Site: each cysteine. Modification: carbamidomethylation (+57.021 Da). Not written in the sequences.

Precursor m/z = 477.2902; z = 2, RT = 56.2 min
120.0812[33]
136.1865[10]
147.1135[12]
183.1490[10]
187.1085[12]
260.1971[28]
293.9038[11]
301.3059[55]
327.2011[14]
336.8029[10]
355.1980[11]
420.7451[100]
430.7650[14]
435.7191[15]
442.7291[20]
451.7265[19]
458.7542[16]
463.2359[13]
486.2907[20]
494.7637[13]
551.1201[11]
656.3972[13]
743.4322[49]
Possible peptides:
1. IPSGLPELK (prob. 99%)
Molecular formula: C44H76N10O13; Mass error: +6.8 ppm; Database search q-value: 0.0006; From protein: Asporin (ASPN, Q9BXN1); Location: 304-312; Organism: Homo sapiens; Precursor neutral mass: 952.566 Da; Order not shown by the fragments: P6-E7
Assigned peaks: 147.1135 y1 +K | 260.1971 y2 +L | 486.2907 y4 +PE | 656.3972 y6 +GL | 743.4322 y7 +S | 420.7451 y8²⁺ +P | 355.1980 b4 | 183.1490 a2 | 327.2011 a4

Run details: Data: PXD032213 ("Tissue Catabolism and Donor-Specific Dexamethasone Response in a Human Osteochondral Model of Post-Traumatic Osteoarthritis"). Taxonomy: Homo sapiens. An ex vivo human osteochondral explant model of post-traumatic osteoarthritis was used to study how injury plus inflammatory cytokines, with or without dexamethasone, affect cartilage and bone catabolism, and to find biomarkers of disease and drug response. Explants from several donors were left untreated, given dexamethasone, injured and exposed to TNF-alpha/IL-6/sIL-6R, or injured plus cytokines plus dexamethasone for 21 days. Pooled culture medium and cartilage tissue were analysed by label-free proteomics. Experimental condition: material: articular cartilage; clinical group: normal (Collins grade 0-1); treatment: no treatment; time: 21 days culture; medium: low-glucose phenol red-free DMEM. The proteins underwent trypsin digestion. Instrument = Q Exactive HF-X; fragmentation = HCD.